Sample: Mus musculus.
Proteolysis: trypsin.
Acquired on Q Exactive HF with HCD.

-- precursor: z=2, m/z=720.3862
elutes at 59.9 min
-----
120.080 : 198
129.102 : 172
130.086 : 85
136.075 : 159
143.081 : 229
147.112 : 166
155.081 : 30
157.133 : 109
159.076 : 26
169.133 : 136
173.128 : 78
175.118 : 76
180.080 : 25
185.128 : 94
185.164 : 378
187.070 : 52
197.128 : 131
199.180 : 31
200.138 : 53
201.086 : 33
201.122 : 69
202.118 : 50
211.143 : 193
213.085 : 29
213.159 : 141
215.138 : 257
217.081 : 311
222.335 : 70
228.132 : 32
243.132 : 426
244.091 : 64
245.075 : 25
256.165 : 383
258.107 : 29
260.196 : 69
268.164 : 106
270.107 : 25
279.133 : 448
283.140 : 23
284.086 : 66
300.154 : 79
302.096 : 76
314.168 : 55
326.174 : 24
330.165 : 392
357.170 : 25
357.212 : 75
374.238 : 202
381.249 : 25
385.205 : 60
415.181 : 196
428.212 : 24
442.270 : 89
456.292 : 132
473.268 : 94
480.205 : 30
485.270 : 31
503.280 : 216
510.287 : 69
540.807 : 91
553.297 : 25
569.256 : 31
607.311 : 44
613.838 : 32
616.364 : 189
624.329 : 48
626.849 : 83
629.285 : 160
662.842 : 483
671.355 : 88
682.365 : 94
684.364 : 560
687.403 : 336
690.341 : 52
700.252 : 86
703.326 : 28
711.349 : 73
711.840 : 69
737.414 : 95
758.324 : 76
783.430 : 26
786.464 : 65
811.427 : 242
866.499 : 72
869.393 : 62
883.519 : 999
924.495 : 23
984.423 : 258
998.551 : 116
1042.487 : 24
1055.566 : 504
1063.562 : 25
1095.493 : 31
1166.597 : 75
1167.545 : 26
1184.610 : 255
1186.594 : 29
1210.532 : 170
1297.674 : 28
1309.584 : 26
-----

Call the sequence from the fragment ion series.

The precursor appears at m/z 720.3862 with charge 2+; its neutral mass is 1438.758 Da.

y series, read from the C-terminus, beginning at water plus a proton (19.018):
y1 147.112: +128.094 = K
y2 260.196: +113.084 = L/I
y3 374.238: +114.042 = N
y4 503.280: +129.042 = E
y5 616.364: +113.084 = L/I
y6 687.403: +71.039 = A
y7 786.464: +99.061 = V
y8 883.519: +97.055 = P
y9 998.551: +115.032 = D
y10 1055.566: +57.015 = G
y11 1184.610: +129.044 = E
How far from the last y ion to MH+? 255.16 = possibly R + V

b ions, from the N-terminus, starting at a proton (1.007):
b2 143.081: +142.074 = a mass that would fit A + A
b3 256.165: +113.084 = L/I
b4 385.205: +129.040 = E

These steps get as far as [142.074]LEGDPVALENLK, leaving the gaps open. Mass does not tell L from I, so L stands for either.

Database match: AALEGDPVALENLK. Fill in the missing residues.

142.074: AA, 142.074 by calculation
Calculated mass 1438.767 Da; observed 1438.758 Da.

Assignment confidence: confident
Labelled peaks:
| m/z | ion |
|---|---|
| 883.519 | y8 |
| 1055.566 | y10 |
| 256.165 | b3 |
| 687.403 | y6 |
| 1184.610 | y11 |
| 143.081 | b2 |
| 503.280 | y4 |
| 374.238 | y3 |
| 415.181 | int LEGD |
| 616.364 | y5 |
| 129.102 | y1-H2O |
| 147.112 | y1 |
| 998.551 | y9 |
| 268.164 | int PVA |
| 130.086 | y1-NH3 |
| 300.154 | int LEG |
| 302.096 | int EGD |
| 357.212 | y3-NH3 |
| 1166.597 | y11-H2O |
| 866.499 | y8-NH3 |
| 510.287 | int PVALE |
| 260.196 | y2 |
| 284.086 | int EGD-H2O |
| 786.464 | y7 |
| 385.205 | b4 |
| 314.168 | int ALE |
| 624.329 | int PVALEN |
| 485.270 | y4-H2O |
| 270.107 | int GDP |
| 381.249 | int PVAL |
| 428.212 | int ALEN |